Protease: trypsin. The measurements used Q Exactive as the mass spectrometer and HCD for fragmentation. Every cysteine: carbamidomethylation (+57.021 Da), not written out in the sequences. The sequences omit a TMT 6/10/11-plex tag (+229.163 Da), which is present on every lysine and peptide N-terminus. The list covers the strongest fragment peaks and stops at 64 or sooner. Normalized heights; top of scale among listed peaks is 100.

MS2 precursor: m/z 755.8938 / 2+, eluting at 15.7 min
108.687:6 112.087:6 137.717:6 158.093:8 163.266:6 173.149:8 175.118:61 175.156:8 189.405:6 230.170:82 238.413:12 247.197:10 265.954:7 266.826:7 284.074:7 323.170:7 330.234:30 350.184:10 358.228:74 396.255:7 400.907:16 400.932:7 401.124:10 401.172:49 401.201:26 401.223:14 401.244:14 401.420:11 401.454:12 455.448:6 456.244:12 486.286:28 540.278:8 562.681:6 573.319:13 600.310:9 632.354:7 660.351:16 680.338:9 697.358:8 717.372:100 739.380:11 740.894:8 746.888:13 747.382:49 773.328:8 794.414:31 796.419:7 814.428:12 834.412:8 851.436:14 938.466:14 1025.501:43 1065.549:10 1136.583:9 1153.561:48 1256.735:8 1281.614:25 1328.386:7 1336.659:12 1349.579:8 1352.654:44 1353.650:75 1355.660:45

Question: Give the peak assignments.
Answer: y1 175.118, y6 600.310, y7 697.358, y8 794.414, y9 851.436, y10 938.466, y11 1025.501, y12 1153.561, b1 358.228, b2 486.286, b3 573.319, b4 660.351, b5 717.372, b6 814.428, b9 1065.549, b10 1136.583, b12 1336.659, y1-NH3 158.093, y7-NH3 680.338, y9-NH3 834.412, b6-H2O 796.419, a1 330.234, a4 632.354, p-H2O 2+ 746.888, p-NH3 2+ 747.382, int PPGA 323.170, imm(R-NH3) 112.087, intact tag 230.170

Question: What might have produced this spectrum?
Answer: QQSSGPPPGAAER (very strong)

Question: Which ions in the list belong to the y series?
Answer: y1, y6, y7, y8, y9, y10, y11 and y12.